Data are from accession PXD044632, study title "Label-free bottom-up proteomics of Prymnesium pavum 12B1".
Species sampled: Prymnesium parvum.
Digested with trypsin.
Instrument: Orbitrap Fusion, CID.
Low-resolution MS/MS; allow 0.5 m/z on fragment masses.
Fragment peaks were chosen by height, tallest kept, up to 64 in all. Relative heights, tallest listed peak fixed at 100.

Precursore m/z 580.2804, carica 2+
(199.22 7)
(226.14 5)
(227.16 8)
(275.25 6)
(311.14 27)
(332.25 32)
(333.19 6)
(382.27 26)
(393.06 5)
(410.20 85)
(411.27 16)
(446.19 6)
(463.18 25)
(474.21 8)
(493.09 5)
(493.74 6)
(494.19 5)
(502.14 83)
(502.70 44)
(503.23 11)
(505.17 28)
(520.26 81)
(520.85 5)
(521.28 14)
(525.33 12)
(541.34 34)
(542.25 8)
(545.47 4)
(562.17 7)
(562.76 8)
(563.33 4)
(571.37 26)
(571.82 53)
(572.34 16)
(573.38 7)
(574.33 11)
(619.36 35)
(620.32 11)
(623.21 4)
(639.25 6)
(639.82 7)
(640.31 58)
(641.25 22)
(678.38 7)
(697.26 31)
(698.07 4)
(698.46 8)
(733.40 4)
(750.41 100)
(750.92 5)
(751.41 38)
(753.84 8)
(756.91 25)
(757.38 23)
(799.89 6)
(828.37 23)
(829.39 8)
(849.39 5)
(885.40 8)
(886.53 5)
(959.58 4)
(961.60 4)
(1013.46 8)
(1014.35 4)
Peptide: [+27.9949]-QPGVMVGMGQK, probability 90%
Mass error: -5.4 ppm
Share of listed intensity explained: 66%
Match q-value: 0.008
Precursor neutral mass: 1158.546 Da
Stretches of unproven order: P2-G3
What each peak is:
275.25,y2 +QK
332.25,y3 +G
463.18,y4 +M
520.26,y5 +G
619.36,y6 +V
750.41,y7 +M
849.39,y8 +V
502.14,y10++ +PG
311.14,b3 +[+27.9949]-QPG
410.20,b4 +V
541.34,b5 +M
640.31,b6 +V
697.26,b7 +G
828.37,b8 +M
885.40,b9 +G
1013.46,b10 +Q
446.19,y4-NH3
733.40,y7-NH3
623.21,b6-NH3
226.14,a2
382.27,a4
571.37,parent-H2O++
411.27,b4 iso1
542.25,b5 iso1
620.32,y6 iso1
641.25,b6 iso1
698.07,b7 iso1
829.39,b8 iso1
886.53,b9 iso1
1014.35,b10 iso1